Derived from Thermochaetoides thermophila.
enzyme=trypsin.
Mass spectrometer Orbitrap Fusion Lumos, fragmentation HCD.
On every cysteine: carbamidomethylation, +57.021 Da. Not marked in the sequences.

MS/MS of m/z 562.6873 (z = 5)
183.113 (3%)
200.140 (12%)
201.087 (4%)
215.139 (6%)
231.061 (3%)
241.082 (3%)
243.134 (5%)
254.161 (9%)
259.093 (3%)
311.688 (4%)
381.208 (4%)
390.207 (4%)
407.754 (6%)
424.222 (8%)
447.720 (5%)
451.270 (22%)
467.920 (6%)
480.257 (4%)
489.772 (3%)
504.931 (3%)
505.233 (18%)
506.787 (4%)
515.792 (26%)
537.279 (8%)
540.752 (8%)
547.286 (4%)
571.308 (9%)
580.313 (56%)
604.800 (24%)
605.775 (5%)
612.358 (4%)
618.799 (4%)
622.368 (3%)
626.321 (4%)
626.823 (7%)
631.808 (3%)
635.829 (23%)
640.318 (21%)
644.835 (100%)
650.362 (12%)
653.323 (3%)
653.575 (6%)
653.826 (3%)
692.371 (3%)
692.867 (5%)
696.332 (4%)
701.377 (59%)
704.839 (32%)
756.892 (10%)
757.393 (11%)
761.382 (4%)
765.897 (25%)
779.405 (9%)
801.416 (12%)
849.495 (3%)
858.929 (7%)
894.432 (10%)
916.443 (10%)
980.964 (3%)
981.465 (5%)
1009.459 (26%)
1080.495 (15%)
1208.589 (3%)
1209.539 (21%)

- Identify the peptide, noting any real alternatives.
  1. AKPRPEGLEDDAEIEEESGKGQLRR (confident)

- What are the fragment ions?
  183.113 = b2-NH3, 200.140 = b2, 201.087 = AE internal, 215.139 = LE-CO internal, 231.061 = DD internal, 241.082 = EE-H2O internal, 243.134 = LE internal, 254.161 = PR internal, 259.093 = EE internal, 407.754 = y7 2+, 451.270 = y8 2+, 467.920 = y12 3+, 480.257 = PRPE internal, 489.772 = b9 2+, 506.787 = y9-H2O 2+, 515.792 = y9 2+, 537.279 = PRPEG internal, 547.286 = b10 2+, 571.308 = y10-H2O 2+, 580.313 = y10 2+, 604.800 = b11 2+, 612.358 = y5-NH3, 631.808 = b12-NH3 2+, 635.829 = y11-H2O 2+, 640.318 = b12 2+, 644.835 = y11 2+, 650.362 = PRPEGL internal, 692.371 = y12-H2O 2+, 692.867 = y12-NH3 2+, 696.332 = b13-NH3 2+, 701.377 = y12 2+, 704.839 = b13 2+, 756.892 = y13-H2O 2+, 757.393 = y13-H2O 2+ 13C, 761.382 = b14 2+, 765.897 = y13 2+, 801.416 = y14 2+, 849.495 = b8, 858.929 = y15 2+, 916.443 = y16 2+, 980.964 = y17 2+, 981.465 = y17 2+ 13C, 1208.589 = b11

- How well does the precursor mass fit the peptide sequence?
  The expected m/z is 562.6873, making the error 0.0 ppm.